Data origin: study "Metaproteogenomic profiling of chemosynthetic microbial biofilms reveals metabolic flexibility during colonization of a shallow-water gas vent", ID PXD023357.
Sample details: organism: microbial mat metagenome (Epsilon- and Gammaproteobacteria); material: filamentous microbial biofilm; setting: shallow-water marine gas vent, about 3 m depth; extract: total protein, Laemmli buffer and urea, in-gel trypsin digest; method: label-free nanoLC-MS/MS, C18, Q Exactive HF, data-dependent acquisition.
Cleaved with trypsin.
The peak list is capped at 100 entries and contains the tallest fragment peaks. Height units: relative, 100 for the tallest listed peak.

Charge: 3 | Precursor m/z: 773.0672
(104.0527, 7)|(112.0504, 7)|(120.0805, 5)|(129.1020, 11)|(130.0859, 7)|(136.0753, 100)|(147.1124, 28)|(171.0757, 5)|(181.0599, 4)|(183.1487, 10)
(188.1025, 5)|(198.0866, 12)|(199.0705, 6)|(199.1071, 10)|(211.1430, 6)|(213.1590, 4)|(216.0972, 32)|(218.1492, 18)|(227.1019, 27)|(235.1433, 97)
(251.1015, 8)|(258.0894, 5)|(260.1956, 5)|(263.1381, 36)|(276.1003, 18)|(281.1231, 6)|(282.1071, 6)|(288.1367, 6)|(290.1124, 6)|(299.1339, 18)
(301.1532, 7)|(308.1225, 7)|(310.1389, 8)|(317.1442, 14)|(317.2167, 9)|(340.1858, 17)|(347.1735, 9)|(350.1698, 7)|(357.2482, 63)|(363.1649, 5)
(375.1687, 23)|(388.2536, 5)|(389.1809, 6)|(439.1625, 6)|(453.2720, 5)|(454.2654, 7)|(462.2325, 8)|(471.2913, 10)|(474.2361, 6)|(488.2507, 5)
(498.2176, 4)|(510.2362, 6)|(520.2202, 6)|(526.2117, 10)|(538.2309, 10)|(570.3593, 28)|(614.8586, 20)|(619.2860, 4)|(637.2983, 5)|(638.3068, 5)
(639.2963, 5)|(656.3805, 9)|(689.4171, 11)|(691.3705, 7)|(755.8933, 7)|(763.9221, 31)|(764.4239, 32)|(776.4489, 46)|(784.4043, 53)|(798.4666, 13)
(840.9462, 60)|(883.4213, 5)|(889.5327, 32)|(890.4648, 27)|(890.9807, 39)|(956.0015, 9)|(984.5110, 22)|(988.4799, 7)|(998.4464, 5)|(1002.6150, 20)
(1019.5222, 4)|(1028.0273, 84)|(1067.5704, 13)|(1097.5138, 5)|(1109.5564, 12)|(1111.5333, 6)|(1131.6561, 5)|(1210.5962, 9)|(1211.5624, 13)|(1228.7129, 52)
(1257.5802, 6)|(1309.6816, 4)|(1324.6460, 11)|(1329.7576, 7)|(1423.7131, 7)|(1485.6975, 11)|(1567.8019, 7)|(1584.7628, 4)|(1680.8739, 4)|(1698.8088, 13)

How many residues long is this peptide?
22 residues long.

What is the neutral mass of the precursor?
2316.180 Da, calculated as (m/z − 1.00728) × 3.

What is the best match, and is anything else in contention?
  VYSGMVIGESARPGDLDVNPLK (secure)

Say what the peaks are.
104.0527 imm(M), 129.1020 y1-H2O, 130.0859 y1-NH3, 136.0753 imm(Y), 147.1124 y1, 183.1487 internal-PL-CO, 211.1430 internal-PL, 213.1590 internal-VI, 235.1433 a2, 251.1015 internal-YS, 258.0894 internal-SGM-H2O, 260.1956 y2, 263.1381 b2, 276.1003 internal-SGM, 288.1367 internal-GMV, 290.1124 internal-YSG-H2O, 308.1225 internal-YSG, 350.1698 b3, 357.2482 y3, 375.1687 internal-SGMV, 389.1809 b4-H2O, 439.1625 internal-YSGM, 454.2654 y4-NH3, 471.2913 y4, 498.2176 internal-PGDLD, 510.2362 a5, 520.2202 b5-H2O, 538.2309 b5, 570.3593 y5, 619.2860 b6-H2O, 637.2983 b6, 691.3705 y13++, 755.8933 y14++, 784.4043 y15++, 798.4666 y7, 840.9462 y16++, 956.0015 y18++, 984.5110 y19++, 1019.5222 y20-NH3++, 1028.0273 y20++, 1067.5704 y10, 1109.5564 y21++, 1567.8019 y15, 1680.8739 y16

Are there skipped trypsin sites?
No, none.

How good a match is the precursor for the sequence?
Calc. m/z 773.0667, error +0.6 ppm.

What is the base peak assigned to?
At m/z 136.0753: imm(Y), corresponding to the immonium ion of tyrosine.